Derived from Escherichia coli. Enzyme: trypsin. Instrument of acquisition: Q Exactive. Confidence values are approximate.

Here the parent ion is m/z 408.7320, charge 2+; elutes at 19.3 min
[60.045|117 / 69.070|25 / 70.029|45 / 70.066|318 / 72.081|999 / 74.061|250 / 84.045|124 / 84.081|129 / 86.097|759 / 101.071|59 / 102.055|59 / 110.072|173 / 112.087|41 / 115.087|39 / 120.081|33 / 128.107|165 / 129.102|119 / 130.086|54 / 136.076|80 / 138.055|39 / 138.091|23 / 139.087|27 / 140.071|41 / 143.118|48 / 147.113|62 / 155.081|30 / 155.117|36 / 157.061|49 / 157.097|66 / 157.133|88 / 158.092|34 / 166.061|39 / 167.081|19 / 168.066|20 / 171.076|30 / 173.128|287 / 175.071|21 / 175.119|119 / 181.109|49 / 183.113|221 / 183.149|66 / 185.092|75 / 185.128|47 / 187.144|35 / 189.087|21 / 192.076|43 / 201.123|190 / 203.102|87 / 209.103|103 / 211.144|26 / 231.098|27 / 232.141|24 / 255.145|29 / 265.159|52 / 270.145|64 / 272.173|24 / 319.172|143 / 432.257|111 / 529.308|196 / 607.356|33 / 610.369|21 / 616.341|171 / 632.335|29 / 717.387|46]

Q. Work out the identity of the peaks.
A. y(1) = 175.119; y(2) = 232.141; y(3) = 319.172; y(4) = 432.257; y(5) = 529.308; y(5)^2 = 265.159; y(6) = 616.341; y(7) = 717.387; b(2) = 201.123; y(1)-NH3 = 158.092; b(2)-H2O = 183.113; b(3)-H2O = 270.145; a(2) = 173.128; int. SP-CO = 157.097; int. SP-H2O = 167.081; int. TS-H2O = 171.076; int. PI-CO = 183.149; int. SP = 185.092; int. TS = 189.087; int. PI = 211.144; immonium S = 60.045; immonium P = 70.066; immonium V = 72.081; immonium T = 74.061; immonium L/I = 86.097; immonium R-NH3 = 112.087

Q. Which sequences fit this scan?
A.
1) VTSPISGR: 99%